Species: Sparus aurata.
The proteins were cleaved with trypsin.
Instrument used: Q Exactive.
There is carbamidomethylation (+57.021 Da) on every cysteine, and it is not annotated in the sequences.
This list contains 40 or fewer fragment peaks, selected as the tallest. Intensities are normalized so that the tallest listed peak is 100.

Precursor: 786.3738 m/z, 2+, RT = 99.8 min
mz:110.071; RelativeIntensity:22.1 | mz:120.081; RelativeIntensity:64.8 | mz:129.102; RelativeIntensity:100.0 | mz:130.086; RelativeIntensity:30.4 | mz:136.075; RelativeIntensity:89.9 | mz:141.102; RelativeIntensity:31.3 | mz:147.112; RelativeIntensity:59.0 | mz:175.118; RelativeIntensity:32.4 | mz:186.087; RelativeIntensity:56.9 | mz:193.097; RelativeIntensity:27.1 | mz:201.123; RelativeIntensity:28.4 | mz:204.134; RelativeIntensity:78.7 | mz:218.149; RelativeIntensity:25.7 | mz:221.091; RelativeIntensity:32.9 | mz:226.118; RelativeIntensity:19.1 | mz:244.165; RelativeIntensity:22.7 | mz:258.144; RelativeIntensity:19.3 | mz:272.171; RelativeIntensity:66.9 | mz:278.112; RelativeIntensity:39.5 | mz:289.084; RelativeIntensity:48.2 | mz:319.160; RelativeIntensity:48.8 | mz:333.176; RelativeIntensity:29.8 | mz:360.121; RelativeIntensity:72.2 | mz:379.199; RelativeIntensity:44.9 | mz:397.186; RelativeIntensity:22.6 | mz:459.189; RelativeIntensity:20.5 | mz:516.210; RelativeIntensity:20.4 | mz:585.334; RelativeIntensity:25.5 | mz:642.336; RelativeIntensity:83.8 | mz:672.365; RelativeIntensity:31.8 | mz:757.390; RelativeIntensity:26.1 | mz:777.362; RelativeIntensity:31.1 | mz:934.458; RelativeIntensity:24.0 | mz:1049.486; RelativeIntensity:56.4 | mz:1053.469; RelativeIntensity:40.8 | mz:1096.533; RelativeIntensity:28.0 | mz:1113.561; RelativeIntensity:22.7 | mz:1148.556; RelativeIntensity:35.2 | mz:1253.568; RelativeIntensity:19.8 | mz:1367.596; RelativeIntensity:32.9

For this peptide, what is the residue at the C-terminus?
Arginine, written R.

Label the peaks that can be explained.
175.12 y1+ | 272.17 y2+ | 757.39 y6+ | 1113.56 y10+ | 642.34 y12++ | 289.08 b2+ | 360.12 b3+ | 459.19 b4+ | 516.21 b5+ | 1096.53 y10-NH3+ | 777.36 precursor-H2O++

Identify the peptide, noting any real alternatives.
[Acetyl]-MDAVGALDEAERPR
How sure: 90%

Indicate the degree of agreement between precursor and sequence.
Computed m/z 786.3778, giving -5.0 ppm error.

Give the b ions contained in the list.
b2, b3, b4 and b5.

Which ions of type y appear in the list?
y1, y2, y6, y10 and y12.

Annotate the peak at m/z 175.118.
Peak at m/z 175.118, assigned y1+: the last residue (R), charge 1+.